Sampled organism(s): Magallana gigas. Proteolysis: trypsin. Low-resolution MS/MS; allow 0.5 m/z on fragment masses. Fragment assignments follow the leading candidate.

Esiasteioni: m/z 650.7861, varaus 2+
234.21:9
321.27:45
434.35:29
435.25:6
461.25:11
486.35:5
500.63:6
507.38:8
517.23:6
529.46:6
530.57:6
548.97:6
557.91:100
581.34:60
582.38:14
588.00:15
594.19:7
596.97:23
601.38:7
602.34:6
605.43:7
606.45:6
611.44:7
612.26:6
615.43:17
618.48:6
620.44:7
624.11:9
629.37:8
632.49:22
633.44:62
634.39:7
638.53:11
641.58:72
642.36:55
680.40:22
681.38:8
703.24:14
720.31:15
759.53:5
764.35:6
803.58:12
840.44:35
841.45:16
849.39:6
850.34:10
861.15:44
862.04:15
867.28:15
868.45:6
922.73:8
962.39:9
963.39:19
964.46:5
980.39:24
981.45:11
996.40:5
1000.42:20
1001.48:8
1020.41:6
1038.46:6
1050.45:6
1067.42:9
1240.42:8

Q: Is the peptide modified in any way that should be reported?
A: Yes - carbamidomethylation on C4 and carbamidomethylation on C5.

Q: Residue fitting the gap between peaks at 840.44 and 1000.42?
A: The step is 159.98; cysteine (C) with carbamidomethylation has residue mass 160.03 and matches it.

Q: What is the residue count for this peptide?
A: The peptide has 11 residues.

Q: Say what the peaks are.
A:
| m/z | ion |
|---|---|
| 234.21 | y2 |
| 321.27 | y3 |
| 434.35 | y4 |
| 581.34 | y5 |
| 680.40 | y6 |
| 840.44 | y7 |
| 1000.42 | y8 |
| 557.91 | y9++ |
| 615.43 | y10++ |
| 461.25 | b4 |
| 720.31 | b6 |
| 867.28 | b7 |
| 980.39 | b8 |
| 1067.42 | b9 |
| 703.24 | b6-NH3 |
| 849.39 | b7-H2O |
| 850.34 | b7-NH3 |
| 962.39 | b8-H2O |
| 963.39 | b8-NH3 |
| 1050.45 | b9-NH3 |
| 641.58 | parent-H2O++ |
| 435.25 | y4 isotope |
| 582.38 | y5 isotope |
| 681.38 | y6 isotope |
| 841.45 | y7 isotope |
| 868.45 | b7 isotope |
| 964.46 | b8-NH3 isotope |
| 981.45 | b8 isotope |
| 1001.48 | y8 isotope |

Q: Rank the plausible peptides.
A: ADNC[+57.0215]C[+57.0215]VFLSSK - 0.99

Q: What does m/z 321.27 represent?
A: m/z 321.27: y3, the last 3 residues (SSK), charge 1+.

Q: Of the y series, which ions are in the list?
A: y2, y3, y4, y5, y6, y7, y8, y9 and y10.

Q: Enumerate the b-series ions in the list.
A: b4, b6, b7, b8 and b9.